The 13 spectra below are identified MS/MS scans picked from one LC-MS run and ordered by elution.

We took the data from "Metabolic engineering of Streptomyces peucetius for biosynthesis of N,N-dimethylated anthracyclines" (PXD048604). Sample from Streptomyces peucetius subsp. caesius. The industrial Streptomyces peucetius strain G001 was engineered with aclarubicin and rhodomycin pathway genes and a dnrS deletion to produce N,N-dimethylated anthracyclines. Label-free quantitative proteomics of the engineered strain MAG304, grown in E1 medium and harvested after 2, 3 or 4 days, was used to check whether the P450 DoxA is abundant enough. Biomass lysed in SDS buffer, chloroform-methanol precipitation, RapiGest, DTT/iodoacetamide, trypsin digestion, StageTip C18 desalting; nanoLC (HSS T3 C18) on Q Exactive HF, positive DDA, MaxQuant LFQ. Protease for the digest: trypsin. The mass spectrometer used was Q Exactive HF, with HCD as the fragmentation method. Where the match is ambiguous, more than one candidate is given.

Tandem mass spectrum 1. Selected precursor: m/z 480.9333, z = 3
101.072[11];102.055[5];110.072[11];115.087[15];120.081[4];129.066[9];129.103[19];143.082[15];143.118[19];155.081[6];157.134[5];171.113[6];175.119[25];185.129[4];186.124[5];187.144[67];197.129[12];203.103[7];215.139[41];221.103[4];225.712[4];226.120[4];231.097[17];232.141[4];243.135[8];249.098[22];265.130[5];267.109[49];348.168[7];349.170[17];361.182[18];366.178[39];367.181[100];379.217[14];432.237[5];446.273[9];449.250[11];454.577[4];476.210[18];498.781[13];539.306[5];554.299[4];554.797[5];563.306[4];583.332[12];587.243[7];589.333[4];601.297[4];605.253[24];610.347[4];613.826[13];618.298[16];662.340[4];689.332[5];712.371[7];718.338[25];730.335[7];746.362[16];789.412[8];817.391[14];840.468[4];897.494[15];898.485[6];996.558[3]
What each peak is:
ion	m/z
y1 +R	175.119
y4 +GLT	446.273
y5 +H	583.332
y6 +E	712.371
y7 +K	840.468
y8 +G	897.494
y8^2	449.250
y9 +V	996.558
y9^2	498.781
y10^2 +E	563.306
y11^2 +T	613.826
b2 +TL	215.139
y3-18^2	186.124
y10-18^2	554.299
y10-17^2	554.797
b2-18	197.129
a2	187.144
Imm-E	102.055
Imm-H	110.072
Rank 1: TLTEVGKEHGLTR, probability 0.99
Source protein: RNA polymerase sigma factor (OGH68_15070, A0ABY6I6P4)
Organism: Streptomyces peucetius
Likely co-fragmented peptide: EILEDGER, charge 2, m/z 480.74; its peaks: b2 243.135, y3 361.182, y4 476.210, y5 605.253, y6 718.338

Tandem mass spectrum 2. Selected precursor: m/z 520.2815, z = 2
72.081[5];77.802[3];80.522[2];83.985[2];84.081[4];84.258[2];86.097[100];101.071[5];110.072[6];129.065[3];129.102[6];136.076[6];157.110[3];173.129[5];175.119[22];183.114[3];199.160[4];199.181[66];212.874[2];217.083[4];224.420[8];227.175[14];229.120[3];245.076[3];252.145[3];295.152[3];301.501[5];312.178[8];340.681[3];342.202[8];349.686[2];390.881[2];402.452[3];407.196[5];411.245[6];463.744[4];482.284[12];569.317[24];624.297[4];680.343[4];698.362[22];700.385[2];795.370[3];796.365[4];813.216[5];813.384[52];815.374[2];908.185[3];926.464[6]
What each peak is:
ion	m/z
y1 +R	175.119
y2 +H	312.178
y3 +V	411.245
y4 +A	482.284
y5 +S	569.317
y6 +E	698.362
y6^2	349.686
y7 +D	813.384
y7^2	407.196
y8 +L	926.464
b2 +LL	227.175
b3 +D	342.202
y1-18	157.110
y2-17	295.152
y6-18	680.343
y7-18	795.370
y7-17	796.365
a2	199.181
internal ES	217.083
internal LD	229.120
internal DE	245.076
Imm-V	72.081
Imm-L/I	86.097
Imm-H	110.072
Rank 1: LLDESAVHR, probability 0.99

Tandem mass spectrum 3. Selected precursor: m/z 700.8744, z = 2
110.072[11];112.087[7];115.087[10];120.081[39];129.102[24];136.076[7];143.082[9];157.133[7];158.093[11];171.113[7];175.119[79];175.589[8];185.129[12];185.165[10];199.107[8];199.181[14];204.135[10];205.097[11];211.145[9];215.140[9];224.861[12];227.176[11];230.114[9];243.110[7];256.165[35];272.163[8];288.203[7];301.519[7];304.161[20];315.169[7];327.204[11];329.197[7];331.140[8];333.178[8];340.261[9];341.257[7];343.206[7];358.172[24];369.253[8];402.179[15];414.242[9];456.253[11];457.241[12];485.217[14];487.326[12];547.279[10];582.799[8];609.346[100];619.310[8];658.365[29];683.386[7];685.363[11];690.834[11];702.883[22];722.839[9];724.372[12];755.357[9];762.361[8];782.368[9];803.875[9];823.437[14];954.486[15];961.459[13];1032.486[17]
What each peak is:
ion	m/z
y2 +GK	204.135
y3 +E	333.178
y7	762.361
y9 +AQ	961.459
y10 +A	1032.486
b2 +AA	143.082
b3 +L	256.165
b4 +L	369.253
y1-18	129.102
y3-18	315.169
b9-17	823.437
a2	115.087
a4	341.257
Rank 1: AALLAAQNSDIEGK, probability 0.99

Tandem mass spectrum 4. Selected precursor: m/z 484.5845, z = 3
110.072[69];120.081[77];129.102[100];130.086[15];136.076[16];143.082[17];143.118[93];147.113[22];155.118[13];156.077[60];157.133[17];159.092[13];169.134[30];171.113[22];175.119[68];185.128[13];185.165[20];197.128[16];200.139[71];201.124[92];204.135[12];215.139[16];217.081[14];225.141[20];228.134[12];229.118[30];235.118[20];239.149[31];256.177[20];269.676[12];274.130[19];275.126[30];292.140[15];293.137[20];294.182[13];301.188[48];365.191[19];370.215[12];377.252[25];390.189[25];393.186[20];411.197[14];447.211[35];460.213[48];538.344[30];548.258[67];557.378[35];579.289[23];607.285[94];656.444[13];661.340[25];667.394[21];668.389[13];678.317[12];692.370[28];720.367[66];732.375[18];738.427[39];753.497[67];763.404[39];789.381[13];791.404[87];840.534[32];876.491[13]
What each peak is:
ion	m/z
y1 +H	156.077
y2 +H	293.137
y3 +P	390.189
y4 +G	447.211
y5 +T	548.258
y6 +L	661.340
y7 +A	732.375
b4	460.213
b5 +F	607.285
b6 +L	720.367
b7 +A	791.404
y2-18	275.126
a5	579.289
a6	692.370
a7	763.404
internal GPH	292.140
internal TGPH	393.186
Imm-H	110.072
Imm-F	120.081
Rank 1: SRSEFLALTGPHH, probability 0.99

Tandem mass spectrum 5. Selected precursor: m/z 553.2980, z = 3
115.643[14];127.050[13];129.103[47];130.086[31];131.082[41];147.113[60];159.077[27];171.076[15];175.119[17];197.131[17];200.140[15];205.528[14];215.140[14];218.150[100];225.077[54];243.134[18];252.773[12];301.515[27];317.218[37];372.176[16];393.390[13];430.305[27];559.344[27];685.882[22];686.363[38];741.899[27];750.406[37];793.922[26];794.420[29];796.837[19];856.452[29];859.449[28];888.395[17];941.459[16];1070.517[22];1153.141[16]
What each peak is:
ion	m/z
y1 +K	147.113
y2 +A	218.150
y3 +V	317.218
y4 +L	430.305
y5 +E	559.344
y8 +GNE	859.449
y12^2	685.882
y13^2 +E	750.406
y14^2 +S	793.922
b2 +AS	159.077
b8	856.452
y1-18	129.103
y1-17	130.086
y2-18	200.140
y13-17^2	741.899
a2	131.082
internal EL-28	215.140
internal EL	243.134
internal EEL	372.176
y14^2 M+1	794.420
Rank 1: ASELRELGNEELVAK, probability 0.99
Source protein: Large ribosomal subunit protein uL29 (rpmC, A0ABY6IA89)
Organism: Streptomyces peucetius

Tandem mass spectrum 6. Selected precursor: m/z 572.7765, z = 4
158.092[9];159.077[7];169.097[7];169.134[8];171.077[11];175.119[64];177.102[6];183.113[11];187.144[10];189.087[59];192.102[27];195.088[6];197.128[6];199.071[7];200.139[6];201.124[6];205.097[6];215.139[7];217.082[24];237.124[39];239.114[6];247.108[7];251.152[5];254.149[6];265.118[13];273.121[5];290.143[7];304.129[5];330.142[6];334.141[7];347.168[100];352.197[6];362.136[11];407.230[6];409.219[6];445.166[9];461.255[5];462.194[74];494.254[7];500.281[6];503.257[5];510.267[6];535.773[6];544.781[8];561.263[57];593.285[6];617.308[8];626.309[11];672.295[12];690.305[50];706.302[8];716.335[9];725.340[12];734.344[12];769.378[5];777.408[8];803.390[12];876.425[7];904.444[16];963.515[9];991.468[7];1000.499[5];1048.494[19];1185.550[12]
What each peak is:
ion	m/z
y1 +R	175.119
y2 +D	290.143
y3 +G	347.168
y4 +D	462.194
y5 +V	561.263
y6 +E	690.305
y7 +I	803.390
y8 +T	904.444
y9 +S	991.468
y10 +G	1048.494
y11 +H	1185.550
b2 +DT	217.082
y1-17	158.092
y2-17	273.121
y3-17	330.142
y4-17	445.166
y6-18	672.295
b2-18	199.071
b3-18	362.136
a2	189.087
internal TG	159.077
internal TL-28	187.144
internal HG	195.088
internal TL-18	197.128
internal TL	215.139
internal TY-28	237.124
internal HT	239.114
internal TY-18	247.108
internal LH	251.152
internal TY	265.118
internal TLH	352.197
internal GTLH	409.219
Rank 1: DTYTGTLHTLHGSTIEVDGDR, probability 0.99

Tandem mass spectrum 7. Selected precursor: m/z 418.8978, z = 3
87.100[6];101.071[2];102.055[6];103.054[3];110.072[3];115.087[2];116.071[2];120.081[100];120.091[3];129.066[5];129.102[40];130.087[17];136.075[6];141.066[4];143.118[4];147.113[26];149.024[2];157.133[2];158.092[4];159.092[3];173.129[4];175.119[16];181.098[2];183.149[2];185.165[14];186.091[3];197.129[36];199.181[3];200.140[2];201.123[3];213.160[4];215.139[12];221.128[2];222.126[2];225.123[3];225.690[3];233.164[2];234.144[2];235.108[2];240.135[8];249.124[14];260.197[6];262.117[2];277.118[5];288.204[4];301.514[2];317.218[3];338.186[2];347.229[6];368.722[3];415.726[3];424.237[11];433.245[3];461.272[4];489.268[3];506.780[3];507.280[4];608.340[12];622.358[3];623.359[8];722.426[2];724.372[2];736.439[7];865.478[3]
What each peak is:
ion	m/z
y1 +K	147.113
y2 +L	260.197
y3 +S	347.229
y4 +N	461.272
y5 +F	608.340
y6 +K	736.439
y6^2	368.722
y7 +E	865.478
y7^2	433.245
y8^2 +F	506.780
y8^3	338.186
y1-18	129.102
y1-17	130.087
y7-18^2	424.237
b2-18	225.123
a1	102.055
a2	215.139
internal SL-28	173.129
internal SL	201.123
internal FE-28	249.124
internal FN	262.117
internal FE	277.118
Imm-F	120.081
Rank 1: ELFEKFNSLK, probability 0.99
Source protein: WXG100 family type VII secretion target (OGH68_27070, A0ABY6ICM5)
Organism: Streptomyces peucetius

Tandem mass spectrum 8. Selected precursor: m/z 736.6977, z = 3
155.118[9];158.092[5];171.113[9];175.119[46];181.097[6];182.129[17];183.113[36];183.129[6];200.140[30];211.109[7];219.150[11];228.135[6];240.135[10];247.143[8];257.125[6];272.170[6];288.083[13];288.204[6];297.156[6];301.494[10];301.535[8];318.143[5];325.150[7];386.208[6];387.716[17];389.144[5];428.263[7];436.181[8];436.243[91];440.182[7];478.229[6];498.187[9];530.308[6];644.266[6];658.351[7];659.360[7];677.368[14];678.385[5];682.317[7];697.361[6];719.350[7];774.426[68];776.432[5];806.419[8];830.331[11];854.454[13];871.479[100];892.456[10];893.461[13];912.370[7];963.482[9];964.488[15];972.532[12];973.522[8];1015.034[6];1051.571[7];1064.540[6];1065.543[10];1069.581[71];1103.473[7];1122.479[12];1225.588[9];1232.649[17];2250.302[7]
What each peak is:
ion	m/z
y1 +R	175.119
y4 +QQV	530.308
y5 +F	677.368
y6 +P	774.426
y6^2	387.716
y7 +P	871.479
y7^2	436.243
y8 +T	972.532
y9 +P	1069.581
y10 +Y	1232.649
b2 +QV	228.135
y1-17	158.092
y7-17	854.454
y9-18	1051.571
b2-17	211.109
b3-18	325.150
b4-18	440.182
b5-17	498.187
b6-18	644.266
b8-18	830.331
b10-17	1122.479
a2	200.140
internal QQ	257.125
internal DDG	288.083
internal GEKY	478.229
Rank 1: QVDDGFGEKYPTPPFQQVR, probability 0.99

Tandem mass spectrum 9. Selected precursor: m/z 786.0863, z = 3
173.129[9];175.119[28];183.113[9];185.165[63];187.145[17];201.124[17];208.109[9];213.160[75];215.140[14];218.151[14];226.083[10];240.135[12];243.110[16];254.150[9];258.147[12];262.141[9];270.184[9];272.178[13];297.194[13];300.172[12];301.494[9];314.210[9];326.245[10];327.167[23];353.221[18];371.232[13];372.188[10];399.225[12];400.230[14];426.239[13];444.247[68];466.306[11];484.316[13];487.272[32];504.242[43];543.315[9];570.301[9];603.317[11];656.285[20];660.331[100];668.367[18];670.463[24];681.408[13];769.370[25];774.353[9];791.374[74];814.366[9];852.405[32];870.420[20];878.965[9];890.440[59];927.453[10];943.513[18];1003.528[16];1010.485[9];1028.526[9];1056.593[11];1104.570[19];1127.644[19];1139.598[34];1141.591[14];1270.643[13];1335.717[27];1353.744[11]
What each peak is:
ion	m/z
y2 +DK	262.141
y4 +NQ	504.242
y5 +V	603.317
y6 +G	660.331
y7 +M	791.374
y8 +V	890.440
y9 +I	1003.528
y10 +T	1104.570
b2 +VL	213.160
b3 +I	326.245
b5 +SA	484.316
b11	1139.598
b11^2	570.301
b13 +IT	1353.744
y3-18	372.188
y7-17	774.353
b5-18	466.306
b13-18	1335.717
b13-18^2	668.367
a2	185.165
internal IS-28	173.129
internal IS-18	183.113
internal IT-28	187.145
internal IS	201.124
internal IT	215.140
internal APA	240.135
internal NQ	243.110
internal PAK	297.194
internal LIS	314.210
internal SAPA	327.167
Rank 1: VLISAPAKDEDITIVMGVNQDK, probability 0.99
Source protein: Type I glyceraldehyde-3-phosphate dehydrogenase (gap, A0ABY6I3E6)
Organism: Streptomyces peucetius
Likely co-fragmented peptide: SGVTVAISDVVVPEAK, charge 2, m/z 785.94; its peaks: y2 218.151, b5 444.247, y5 543.315, y9 943.513, y10 1056.593

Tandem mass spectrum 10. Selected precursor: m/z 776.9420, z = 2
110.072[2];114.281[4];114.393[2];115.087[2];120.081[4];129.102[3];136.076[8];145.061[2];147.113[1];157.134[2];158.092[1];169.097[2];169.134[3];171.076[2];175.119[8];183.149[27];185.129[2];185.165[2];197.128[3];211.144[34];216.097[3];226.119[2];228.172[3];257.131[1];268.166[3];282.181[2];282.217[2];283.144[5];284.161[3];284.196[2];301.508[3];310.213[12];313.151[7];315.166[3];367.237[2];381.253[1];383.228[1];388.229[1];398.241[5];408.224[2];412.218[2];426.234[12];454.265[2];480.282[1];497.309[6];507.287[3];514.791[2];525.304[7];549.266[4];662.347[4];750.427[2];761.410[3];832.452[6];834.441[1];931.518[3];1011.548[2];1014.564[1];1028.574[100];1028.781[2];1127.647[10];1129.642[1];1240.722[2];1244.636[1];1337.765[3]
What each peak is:
ion	m/z
y1 +R	175.119
y5	549.266
y6 +L	662.347
y7 +V	761.410
y8 +A	832.452
y9 +V	931.518
y10 +P	1028.574
y10^2	514.791
y11 +V	1127.647
y12 +I	1240.722
b2 +SG	145.061
b3 +A	216.097
b4 +P	313.151
b5 +I	426.234
b6 +V	525.304
y1-17	158.092
y10-17	1011.548
b5-18	408.224
b6-18	507.287
a5	398.241
a6	497.309
internal AP	169.097
internal VP-28	169.134
internal PI-28	183.149
internal VP	197.128
internal PI	211.144
internal GAP	226.119
internal PVA	268.166
internal API	282.181
internal AVL	284.196
internal PIV	310.213
internal VPVA	367.237
internal APIV	381.253
Rank 1: SGAPIVPVAVLGSTER, probability 0.99
Source protein: 1-acyl-sn-glycerol-3-phosphate acyltransferase (OGH68_07575, A0ABY6IHE2)
Organism: Streptomyces peucetius

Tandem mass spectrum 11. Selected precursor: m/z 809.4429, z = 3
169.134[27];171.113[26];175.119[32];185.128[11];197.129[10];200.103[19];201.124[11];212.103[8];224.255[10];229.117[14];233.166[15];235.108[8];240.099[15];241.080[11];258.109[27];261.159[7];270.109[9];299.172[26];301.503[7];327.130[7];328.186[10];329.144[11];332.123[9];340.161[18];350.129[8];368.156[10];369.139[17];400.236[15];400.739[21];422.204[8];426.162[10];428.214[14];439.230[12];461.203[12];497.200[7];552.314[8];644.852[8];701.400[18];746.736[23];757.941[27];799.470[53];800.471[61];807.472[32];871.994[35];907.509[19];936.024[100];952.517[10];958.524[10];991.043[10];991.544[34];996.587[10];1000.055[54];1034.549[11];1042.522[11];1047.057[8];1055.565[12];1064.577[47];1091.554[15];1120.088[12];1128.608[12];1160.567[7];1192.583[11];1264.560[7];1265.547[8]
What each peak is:
ion	m/z
y1 +R	175.119
y11^2	644.852
y12^2 +L	701.400
y13^2 +I	757.941
y14^2 +V	807.472
y15^2 +E	871.994
y16^2 +A	907.509
y17^2 +G	936.024
y18^2 +Q	1000.055
y19^2 +E	1064.577
y20^2 +Q	1128.608
b2 +VA	171.113
b3 +Q	299.172
b4 +E	428.214
y8-17	952.517
y18-18^2	991.043
y18-17^2	991.544
y19-18^2	1055.565
y20-17^2	1120.088
internal AQ	200.103
internal EV-28	201.124
internal EV	229.117
internal QE-18	240.099
internal QE	258.109
internal AQE	329.144
Rank 1: VAQEQGAEVILTAFPRPTLTER, probability 0.99
Source protein: Enoyl-[acyl-carrier-protein] reductase [NADH] (fabI, A0ABY6I3I3)
Organism: Streptomyces peucetius

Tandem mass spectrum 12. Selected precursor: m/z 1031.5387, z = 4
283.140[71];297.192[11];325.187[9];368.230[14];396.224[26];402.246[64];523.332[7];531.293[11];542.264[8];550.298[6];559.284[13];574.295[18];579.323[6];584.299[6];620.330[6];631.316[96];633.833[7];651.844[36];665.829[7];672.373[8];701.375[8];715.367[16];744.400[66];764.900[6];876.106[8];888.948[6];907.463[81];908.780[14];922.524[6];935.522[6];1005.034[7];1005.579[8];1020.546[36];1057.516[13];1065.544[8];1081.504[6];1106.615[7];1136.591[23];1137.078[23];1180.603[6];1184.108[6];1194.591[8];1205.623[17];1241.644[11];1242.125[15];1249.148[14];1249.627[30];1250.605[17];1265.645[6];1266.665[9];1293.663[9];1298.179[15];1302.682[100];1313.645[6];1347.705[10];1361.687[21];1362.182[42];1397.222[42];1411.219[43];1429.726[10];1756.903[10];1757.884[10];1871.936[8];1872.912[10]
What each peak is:
ion	m/z
y4	402.246
y6 +GD	574.295
y7 +G	631.316
y8 +I	744.400
y9 +Y	907.463
y10 +L	1020.546
y12 +GQ	1205.623
y13 +P	1302.682
y13^2	651.844
y14^2 +V	701.375
y23^2	1184.108
y24^2 +D	1241.644
y25^2 +L	1298.179
y26^2 +V	1347.705
b5	523.332
b10	1005.579
b11 +T	1106.615
b12 +C(cam)	1266.665
b12^2	633.833
b13 +Y	1429.726
b13^2	715.367
b14^2 +V	764.900
b16 +LD	1756.903
b17 +D	1871.936
b20^2 +MLR	1136.591
b22^2 +PQ	1249.148
b25^2 +PAG	1361.687
b26^2 +V	1411.219
b12-17	1249.627
internal PGQ	283.140
internal PAGV	325.187
internal PGQL	396.224
internal PQPAGV	550.298
internal PGQLY	559.284
internal PGQLYI	672.373
b25^2 M+1	1362.182
Rank 1: VPIGRPISNATC(cam)YVLDDMLRPQPAGVPGQLYIGGDGVAR, probability 0.99

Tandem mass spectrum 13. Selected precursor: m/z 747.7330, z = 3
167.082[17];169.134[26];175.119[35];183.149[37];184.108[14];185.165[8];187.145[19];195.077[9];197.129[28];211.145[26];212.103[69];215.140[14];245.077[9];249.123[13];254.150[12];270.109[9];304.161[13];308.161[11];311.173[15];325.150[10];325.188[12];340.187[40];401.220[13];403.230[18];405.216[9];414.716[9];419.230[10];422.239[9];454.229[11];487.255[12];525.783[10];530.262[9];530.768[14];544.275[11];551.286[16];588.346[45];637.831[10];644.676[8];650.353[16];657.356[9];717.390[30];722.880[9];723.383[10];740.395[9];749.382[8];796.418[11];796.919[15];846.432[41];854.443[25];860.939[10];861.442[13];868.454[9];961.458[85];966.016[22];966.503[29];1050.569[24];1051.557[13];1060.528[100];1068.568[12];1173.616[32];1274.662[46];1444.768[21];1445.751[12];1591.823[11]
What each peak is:
ion	m/z
y1 +R	175.119
y2 +E	304.161
y3 +V	403.230
y5 +GK	588.346
y6 +E	717.390
y7 +E	846.432
y8 +D	961.458
y9 +V	1060.528
y9^2	530.768
y10 +I	1173.616
y11 +T	1274.662
y11^2	637.831
y13 +GI	1444.768
y13^2	722.880
y14 +F	1591.823
y14^2	796.418
y15^2 +E	860.939
y17^2 +PL	966.016
b2 +VP	197.129
b3 +N	311.173
b6 +PLE	650.353
b8 +FG	854.443
b10 +IT	1068.568
y7-18^2	414.716
b10-18	1050.569
b10-17	1051.557
a2	169.134
internal PL-28	183.149
internal PN-28	184.108
internal IT-28	187.145
internal PL	211.145
internal PN	212.103
internal IT	215.140
internal DE	245.077
internal NPL	325.188
internal PLE	340.187
internal FGIT	419.230
internal PNPL	422.239
internal NPLE	454.229
internal PLEF	487.255
internal PLEFG	544.275
internal PNPLE	551.286
internal PLEFGI	657.356
y13^2 M+1	723.383
y14^2 M+1	796.919
y15^2 M+1	861.442
Rank 1: VPNPLEFGITIVDEEGKVER, probability 0.99